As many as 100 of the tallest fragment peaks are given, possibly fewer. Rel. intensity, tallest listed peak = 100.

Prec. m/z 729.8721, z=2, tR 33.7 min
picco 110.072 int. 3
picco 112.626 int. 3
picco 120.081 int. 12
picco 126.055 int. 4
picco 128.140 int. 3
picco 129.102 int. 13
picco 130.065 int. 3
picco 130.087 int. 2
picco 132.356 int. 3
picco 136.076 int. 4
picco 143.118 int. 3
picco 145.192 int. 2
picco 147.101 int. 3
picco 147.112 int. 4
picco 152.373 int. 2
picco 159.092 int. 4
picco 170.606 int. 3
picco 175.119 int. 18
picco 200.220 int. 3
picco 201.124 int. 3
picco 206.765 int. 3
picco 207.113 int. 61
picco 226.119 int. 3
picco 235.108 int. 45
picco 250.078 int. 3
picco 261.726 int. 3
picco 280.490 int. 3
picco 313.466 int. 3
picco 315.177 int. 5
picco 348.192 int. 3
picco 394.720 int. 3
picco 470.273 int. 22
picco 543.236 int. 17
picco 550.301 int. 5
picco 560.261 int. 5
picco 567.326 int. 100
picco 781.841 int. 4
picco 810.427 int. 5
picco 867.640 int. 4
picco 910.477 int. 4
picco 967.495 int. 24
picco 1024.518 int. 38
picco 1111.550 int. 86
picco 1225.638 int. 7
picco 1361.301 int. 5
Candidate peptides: {"SFISGGTNQPPPTR": 0.99}
Mass error: +2.3 ppm
Intensity explained: 76%
Backbone bonds with an ion: 8 of 13
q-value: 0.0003
Measured neutral mass: 1457.730 Da
Residues whose order the peaks leave open: S1-F2, T7-Q9, P11-T13
Assignments:
567.326,y5
1111.550,y11
207.113,a2
235.108,b2
1024.518,y10
967.495,y9
470.273,y4
175.119,y1
120.081,imm F
550.301,y5-NH3
910.477,y8
201.124,int. IS
226.119,int. QP
348.192,b3

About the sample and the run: Species: Schistosoma mansoni. Conditions of this sample: material: esophageal fragment; time: adult, 45 days after mouse infection. enzyme=trypsin.